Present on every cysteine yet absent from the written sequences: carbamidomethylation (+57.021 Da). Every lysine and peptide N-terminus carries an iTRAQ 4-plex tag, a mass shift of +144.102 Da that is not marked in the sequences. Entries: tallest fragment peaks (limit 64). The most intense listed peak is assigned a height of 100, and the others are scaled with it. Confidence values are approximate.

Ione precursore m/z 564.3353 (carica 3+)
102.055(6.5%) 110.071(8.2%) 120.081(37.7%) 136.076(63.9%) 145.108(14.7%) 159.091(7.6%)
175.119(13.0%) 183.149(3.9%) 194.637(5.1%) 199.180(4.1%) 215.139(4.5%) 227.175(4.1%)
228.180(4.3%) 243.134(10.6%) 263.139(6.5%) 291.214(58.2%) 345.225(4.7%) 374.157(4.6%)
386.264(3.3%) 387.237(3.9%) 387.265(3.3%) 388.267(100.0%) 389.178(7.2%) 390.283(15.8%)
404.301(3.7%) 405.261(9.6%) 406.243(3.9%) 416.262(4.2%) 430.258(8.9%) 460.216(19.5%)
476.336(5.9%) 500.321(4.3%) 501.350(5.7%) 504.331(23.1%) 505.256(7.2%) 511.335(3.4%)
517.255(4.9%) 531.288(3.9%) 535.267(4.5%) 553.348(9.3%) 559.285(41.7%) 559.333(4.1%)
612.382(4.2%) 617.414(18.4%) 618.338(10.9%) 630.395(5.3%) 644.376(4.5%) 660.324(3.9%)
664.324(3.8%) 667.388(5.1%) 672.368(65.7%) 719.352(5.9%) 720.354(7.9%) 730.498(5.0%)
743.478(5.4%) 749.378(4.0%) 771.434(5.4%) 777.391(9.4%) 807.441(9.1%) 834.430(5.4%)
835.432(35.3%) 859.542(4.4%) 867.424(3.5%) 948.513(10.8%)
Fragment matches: immonium E at 102.055; immonium Y at 136.076; whole tag at 145.108; y2^2+ at 194.637; LL-CO internal at 199.180; LE-CO internal at 215.139; LL internal at 227.175; LE internal at 243.134; y1 at 291.214; y2 at 388.267; b2 at 389.178; b3 at 460.216; y3 at 501.350; a4 at 531.288; b4 at 559.285; y4-H2O at 612.382; y4 at 630.395; a5 at 644.376; b5 at 672.368; y5 at 743.478; a6 at 807.441; b6 at 835.432; b7 at 948.513
Match: EDAVLYLLEIPK (prob. 0.99)
Explained intensity: 61%
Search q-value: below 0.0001
From protein: Tight junction protein 2 (Tjp2, Q9Z0U1)
Organism: Mus musculus
Measured neutral mass: 1689.984 Da

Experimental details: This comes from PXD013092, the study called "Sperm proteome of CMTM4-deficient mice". Species sampled: Mus musculus. Sample conditions: material: sperm; itraq mix: Cmtm4 knockout and wild type. The sample was digested using trypsin. The peptides were measured on Q Exactive.